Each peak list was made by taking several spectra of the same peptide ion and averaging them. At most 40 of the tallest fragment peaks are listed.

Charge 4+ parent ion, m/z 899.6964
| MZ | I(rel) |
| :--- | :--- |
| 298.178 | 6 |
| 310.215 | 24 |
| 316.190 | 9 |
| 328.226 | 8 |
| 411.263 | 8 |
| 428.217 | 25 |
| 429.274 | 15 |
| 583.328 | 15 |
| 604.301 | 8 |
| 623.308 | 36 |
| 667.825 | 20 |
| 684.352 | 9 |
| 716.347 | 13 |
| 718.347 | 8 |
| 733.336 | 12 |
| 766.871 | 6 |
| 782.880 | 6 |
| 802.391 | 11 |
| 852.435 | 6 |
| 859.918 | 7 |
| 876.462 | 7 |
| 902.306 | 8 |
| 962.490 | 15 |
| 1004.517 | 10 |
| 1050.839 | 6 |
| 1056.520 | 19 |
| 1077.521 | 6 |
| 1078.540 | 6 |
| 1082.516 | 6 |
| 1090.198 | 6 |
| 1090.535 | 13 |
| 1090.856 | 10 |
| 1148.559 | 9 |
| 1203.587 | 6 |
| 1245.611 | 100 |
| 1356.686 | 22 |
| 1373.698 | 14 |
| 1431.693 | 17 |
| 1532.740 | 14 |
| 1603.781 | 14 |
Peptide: LTITPETINHALQSQDMVATWPADTKEGWWR (0.90)
Elemental formula: C161H243N43O49S
Monoisotopic mass: 3594.7566 Da
Bond coverage: 11 of 30
Protein match: Protein YhjJ (yhjJ, P37648)
Residues: 149-179
Protein's organism: Escherichia coli
Fragment assignments:
ion	m/z
TIT-H2O internal	298.178
b3-H2O	310.215
TIT internal	316.190
b3	328.226
b4-H2O	411.263
b4	429.274
y4	604.301
y10++	623.308
y11++	716.347
y12++	766.871
y13++	802.391
y7	962.490
y27+++	1056.520
y8	1077.521
y8 M+1	1078.540
y18++	1082.516
y28+++	1090.198
y28+++ M+1	1090.535
y28+++ M+2	1090.856
y9	1148.559
y10	1245.611
y11	1431.693
y12	1532.740
y13	1603.781

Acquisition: Taxonomy: Escherichia coli. The fragmentation method was HCD.